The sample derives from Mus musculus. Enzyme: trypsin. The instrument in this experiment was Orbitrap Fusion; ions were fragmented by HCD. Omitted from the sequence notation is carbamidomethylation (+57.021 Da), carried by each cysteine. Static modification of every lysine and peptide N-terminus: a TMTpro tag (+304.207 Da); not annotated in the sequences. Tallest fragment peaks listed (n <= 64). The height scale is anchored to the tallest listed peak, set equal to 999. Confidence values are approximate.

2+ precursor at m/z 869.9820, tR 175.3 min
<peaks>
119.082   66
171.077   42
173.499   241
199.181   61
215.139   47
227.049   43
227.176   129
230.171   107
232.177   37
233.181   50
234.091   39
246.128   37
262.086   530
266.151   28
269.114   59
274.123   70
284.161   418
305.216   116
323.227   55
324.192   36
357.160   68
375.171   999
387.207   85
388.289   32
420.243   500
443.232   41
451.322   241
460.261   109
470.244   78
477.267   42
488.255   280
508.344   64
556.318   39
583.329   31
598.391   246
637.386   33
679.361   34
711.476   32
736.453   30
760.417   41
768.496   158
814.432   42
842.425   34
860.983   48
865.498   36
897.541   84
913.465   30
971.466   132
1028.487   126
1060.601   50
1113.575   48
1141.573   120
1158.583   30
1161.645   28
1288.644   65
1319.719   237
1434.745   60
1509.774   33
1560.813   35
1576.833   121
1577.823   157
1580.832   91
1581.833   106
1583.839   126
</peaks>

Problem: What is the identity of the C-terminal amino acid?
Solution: K (lysine).

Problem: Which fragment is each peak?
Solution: 305.216 (whole tag); 420.243 (b_1); 451.322 (y_1); 477.267 (b_2); 598.391 (y_2); 679.361 (b_4); 711.476 (y_3); 768.496 (y_4); 814.432 (a_5); 842.425 (b_5); 860.983 (precursor-H2O++); 897.541 (y_5); 971.466 (b_6); 1028.487 (b_7); 1060.601 (y_6); 1113.575 (a_8); 1141.573 (b_8); 1161.645 (y_7); 1288.644 (b_9); 1319.719 (y_9)

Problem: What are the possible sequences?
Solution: N[+0.9840]GTTYEGIFK (prob. 0.99)